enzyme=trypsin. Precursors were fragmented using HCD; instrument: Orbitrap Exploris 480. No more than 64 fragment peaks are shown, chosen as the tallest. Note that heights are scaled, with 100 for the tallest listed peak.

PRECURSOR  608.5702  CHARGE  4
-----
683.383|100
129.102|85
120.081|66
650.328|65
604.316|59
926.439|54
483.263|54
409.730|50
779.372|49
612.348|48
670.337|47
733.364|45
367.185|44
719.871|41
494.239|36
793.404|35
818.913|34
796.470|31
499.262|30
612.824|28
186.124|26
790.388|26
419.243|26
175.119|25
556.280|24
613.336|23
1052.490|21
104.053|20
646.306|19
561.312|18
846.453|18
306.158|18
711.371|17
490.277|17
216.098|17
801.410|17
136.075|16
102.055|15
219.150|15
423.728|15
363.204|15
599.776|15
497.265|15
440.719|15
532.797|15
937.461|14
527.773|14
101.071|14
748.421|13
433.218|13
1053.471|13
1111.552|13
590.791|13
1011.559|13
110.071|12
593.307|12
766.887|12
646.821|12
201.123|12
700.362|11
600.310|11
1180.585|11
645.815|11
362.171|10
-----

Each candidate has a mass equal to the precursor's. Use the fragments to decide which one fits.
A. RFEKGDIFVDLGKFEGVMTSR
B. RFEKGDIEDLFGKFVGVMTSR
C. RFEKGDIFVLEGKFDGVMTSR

Answer A: RFEKGDIFVDLGKFEGVMTSR. Matching b and y ions: 22 for A, 12 for B and 15 for C.

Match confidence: very strong
Annotation:
102.055,immonium E
104.053,immonium M
120.081,immonium F
175.119,y1
186.124,internal KG
362.171,internal FVD
363.204,y3
367.185,b6++
423.728,b7++
433.218,b3
494.239,y4
497.265,b8++
527.773,y9++
556.280,y10++
561.312,b4
593.307,y5
604.316,b10++
612.824,y11++
650.328,y6
670.337,y12++
719.871,y13++
733.364,b6
779.372,y7
793.404,y14++
846.453,b7
926.439,y8
1111.552,y10